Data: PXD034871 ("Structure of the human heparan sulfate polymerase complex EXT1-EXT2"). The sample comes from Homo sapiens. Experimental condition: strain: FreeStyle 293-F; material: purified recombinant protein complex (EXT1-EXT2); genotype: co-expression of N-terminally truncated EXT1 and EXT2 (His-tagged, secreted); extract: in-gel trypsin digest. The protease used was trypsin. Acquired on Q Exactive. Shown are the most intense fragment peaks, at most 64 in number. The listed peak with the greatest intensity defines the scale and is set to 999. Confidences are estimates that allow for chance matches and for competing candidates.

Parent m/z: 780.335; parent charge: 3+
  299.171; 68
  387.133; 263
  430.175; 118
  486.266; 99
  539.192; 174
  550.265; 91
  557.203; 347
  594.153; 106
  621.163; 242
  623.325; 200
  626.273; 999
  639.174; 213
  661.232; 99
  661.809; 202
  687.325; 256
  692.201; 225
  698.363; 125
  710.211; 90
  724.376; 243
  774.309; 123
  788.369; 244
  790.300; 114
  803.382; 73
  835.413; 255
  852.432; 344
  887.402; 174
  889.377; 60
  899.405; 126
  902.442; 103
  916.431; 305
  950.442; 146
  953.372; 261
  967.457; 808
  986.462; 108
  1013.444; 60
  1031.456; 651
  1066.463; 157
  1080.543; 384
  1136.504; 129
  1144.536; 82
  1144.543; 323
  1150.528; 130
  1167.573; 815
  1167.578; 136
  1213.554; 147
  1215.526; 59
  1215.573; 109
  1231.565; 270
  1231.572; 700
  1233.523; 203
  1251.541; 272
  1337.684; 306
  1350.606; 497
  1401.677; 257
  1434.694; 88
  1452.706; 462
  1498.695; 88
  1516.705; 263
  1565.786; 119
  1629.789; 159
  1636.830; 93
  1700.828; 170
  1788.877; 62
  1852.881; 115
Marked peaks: 550.265: y4, 687.325: y5 +H, 788.369: y6 +T, 916.431: y7 +Q, 1031.456: y8 +D, 1144.543: y9 +L, 1231.572: y10 +S, 1401.677: y12 +GL, 1516.705: y13 +D, 1629.789: y14 +I, 1700.828: y15 +A, 387.133: b3 +C[+57.0215]PE, 639.174: b5 +C[+47.9847]T, 710.211: b6 +A, 486.266: y4-CH4SO, 623.325: y5-CH4SO, 724.376: y6-CH4SO, 852.432: y7-CH4SO, 899.405: y7-NH3, 967.457: y8-CH4SO, 1013.444: y8-H2O, 1080.543: y9-CH4SO, 1167.573: y10-CH4SO, 1213.554: y10-H2O, 1337.684: y12-CH4SO, 1452.706: y13-CH4SO, 1498.695: y13-H2O, 1565.786: y14-CH4SO, 1636.830: y15-CH4SO, 621.163: b5-H2O, 692.201: b6-H2O
Matches: {"C[+57.0215]PEC[+47.9847]TAIDGLSLDQTHM[+15.9949]VER": 0.85}
PTMs: carbamidomethylation on C1, trioxidation on C4 and oxidation on M17 | Formula: C92H151N27O38S3 | Monoisotopic mass: 2337.9875 Da | Bonds covered: 12 of 19 | Organism: Homo sapiens | Measured neutral mass: 2337.983 Da | Order taken from the database: C1-E3, C4-T5, G9-L10, M17-R20